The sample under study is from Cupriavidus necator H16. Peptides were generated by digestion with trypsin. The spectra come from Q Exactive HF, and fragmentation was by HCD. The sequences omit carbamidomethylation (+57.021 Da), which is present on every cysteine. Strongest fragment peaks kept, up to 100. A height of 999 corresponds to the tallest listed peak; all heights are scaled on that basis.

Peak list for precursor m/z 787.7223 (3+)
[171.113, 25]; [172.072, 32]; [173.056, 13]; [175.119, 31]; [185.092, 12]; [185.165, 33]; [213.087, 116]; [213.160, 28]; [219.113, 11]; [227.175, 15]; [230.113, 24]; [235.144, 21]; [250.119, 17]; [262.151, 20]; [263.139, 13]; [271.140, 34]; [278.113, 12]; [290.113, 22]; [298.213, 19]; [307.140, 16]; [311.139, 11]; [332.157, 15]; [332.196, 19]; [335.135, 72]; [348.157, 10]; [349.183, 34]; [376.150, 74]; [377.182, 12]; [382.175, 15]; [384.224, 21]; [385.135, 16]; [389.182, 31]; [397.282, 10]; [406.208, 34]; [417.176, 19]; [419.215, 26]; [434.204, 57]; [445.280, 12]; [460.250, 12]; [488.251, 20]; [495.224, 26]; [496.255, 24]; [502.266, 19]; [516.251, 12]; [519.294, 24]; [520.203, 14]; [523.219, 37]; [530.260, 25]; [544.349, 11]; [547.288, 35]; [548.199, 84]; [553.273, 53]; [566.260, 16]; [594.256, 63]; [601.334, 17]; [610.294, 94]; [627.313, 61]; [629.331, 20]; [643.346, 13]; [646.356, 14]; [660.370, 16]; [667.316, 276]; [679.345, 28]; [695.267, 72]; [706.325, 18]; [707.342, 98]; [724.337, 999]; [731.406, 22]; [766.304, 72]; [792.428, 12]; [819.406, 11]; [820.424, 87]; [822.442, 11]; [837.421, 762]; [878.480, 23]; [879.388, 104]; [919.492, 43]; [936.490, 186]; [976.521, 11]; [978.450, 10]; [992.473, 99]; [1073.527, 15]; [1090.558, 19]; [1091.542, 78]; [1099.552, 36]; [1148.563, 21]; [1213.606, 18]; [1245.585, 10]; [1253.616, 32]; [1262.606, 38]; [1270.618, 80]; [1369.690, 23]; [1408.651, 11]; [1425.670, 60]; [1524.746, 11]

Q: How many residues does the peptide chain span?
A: Length: 23 residues.

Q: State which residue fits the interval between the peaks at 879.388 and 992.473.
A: Gap 113.085: leucine or isoleucine (L/I), residue mass 113.084.

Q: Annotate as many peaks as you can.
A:
| m/z | ion |
|---|---|
| 171.113 | int(LG) |
| 172.072 | int(GN) |
| 173.056 | b2 |
| 175.119 | y1 |
| 185.092 | int(DP-CO) |
| 185.165 | int(LV-CO) |
| 213.087 | int(DP) |
| 213.160 | int(LV) |
| 219.113 | int(FA) |
| 227.175 | int(LL) |
| 235.144 | int(YV-CO) |
| 250.119 | int(NY-CO) |
| 262.151 | y2 |
| 263.139 | int(YV) |
| 271.140 | int(VGN) |
| 278.113 | int(NY) |
| 298.213 | int(ALL) |
| 311.139 | int(YF) |
| 332.157 | y3-NH3 |
| 332.196 | int(FAL) |
| 335.135 | int(GNY) |
| 349.183 | y3 |
| 376.150 | int(PDY) |
| 377.182 | int(NYV) |
| 382.175 | int(YFA) |
| 384.224 | int(LVGN) |
| 385.135 | b4 |
| 397.282 | int(ALLV) |
| 419.215 | y9^2 |
| 434.204 | int(VGNY) |
| 445.280 | int(FALL) |
| 496.255 | y4 |
| 520.203 | a5 |
| 523.219 | int(PDYF) |
| 548.199 | b5 |
| 553.273 | y5 |
| 594.256 | int(PDYFA) |
| 610.294 | y6 |
| 667.316 | y7 |
| 695.267 | b6 |
| 706.325 | y8-H2O |
| 707.342 | int(PDYFAL) |
| 724.337 | y8 |
| 766.304 | b7 |
| 819.406 | y9-H2O |
| 837.421 | y9 |
| 879.388 | b8 |
| 936.490 | y10 |
| 992.473 | b9 |
| 1073.527 | b10-H2O |
| 1091.542 | b10 |
| 1099.552 | y11 |
| 1148.563 | b11 |
| 1213.606 | y12 |
| 1245.585 | b12-NH3 |
| 1262.606 | b12 |
| 1270.618 | y13 |
| 1369.690 | y14 |
| 1408.651 | b13-NH3 |
| 1425.670 | b13 |
| 1524.746 | b14 |

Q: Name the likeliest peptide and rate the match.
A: GDPDYFALLVGNYVLGGGGFSSR
P(correct): 99%

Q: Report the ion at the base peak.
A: The peak at m/z 724.337 is assigned to y8, which represents the last 8 residues (GGGGFSSR), charge 1+.

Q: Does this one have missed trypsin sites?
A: Missed cleavages: none.